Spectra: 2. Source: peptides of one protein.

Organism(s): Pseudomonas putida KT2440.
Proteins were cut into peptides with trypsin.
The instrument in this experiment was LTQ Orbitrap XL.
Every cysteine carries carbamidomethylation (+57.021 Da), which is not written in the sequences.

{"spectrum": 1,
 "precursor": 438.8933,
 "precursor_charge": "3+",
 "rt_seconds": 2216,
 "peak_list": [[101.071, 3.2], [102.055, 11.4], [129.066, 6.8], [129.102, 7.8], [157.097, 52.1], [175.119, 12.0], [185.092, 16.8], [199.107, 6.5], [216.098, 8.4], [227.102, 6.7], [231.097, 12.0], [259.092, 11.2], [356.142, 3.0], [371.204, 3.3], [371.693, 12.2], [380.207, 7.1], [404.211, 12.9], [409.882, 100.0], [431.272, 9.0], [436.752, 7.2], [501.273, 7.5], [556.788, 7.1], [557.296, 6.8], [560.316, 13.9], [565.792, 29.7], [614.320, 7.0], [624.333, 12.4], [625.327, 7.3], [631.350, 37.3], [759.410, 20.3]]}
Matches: {"SPEEIQAEQKR": 0.99}
Identified fragments: y1 = 175.119, y3 = 431.272, y4 = 560.316, y5 = 631.350, y6 = 759.410, y6^2 = 380.207, y7^2 = 436.752, y8^2 = 501.273, y9^2 = 565.792, y10^2 = 614.320, y10^3 = 409.882, b2 = 185.092, y6-18^2 = 371.204, y6-17^2 = 371.693, y9-18^2 = 556.788, a2 = 157.097, internal PE-28 = 199.107, internal PE = 227.102, internal EE-28 = 231.097, internal EE = 259.092, internal PEE = 356.142, imm. Q = 101.071, imm. E = 102.055

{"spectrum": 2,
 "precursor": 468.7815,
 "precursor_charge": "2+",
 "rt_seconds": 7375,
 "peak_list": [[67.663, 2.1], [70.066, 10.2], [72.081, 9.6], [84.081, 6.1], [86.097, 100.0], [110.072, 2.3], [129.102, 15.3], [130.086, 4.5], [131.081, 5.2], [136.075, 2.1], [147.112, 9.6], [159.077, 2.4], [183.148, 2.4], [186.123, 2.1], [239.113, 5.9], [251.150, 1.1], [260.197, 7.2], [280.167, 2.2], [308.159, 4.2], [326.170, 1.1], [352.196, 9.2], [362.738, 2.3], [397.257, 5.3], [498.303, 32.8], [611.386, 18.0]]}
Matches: {"(-17.03)-QTLLTHLK": 0.90}
Identified fragments: y1 = 147.112, y2 = 260.197, y3 = 397.257, y4 = 498.303, y5 = 611.386, y6^2 = 362.738, b3 = 326.170, y1-18 = 129.102, y1-17 = 130.086, b3-18 = 308.159, internal TH = 239.113, internal HL = 251.150, internal LTH = 352.196, imm. K-17 = 84.081, imm. L/I = 86.097, imm. H = 110.072

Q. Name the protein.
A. Translation initiation factor IF-2 (infB, Q88DV7).

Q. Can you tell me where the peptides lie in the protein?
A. QTLLTHLK (44-51), SPEEIQAEQKR (96-106).

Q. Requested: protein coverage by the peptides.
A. 19 of its 846 residues (2%).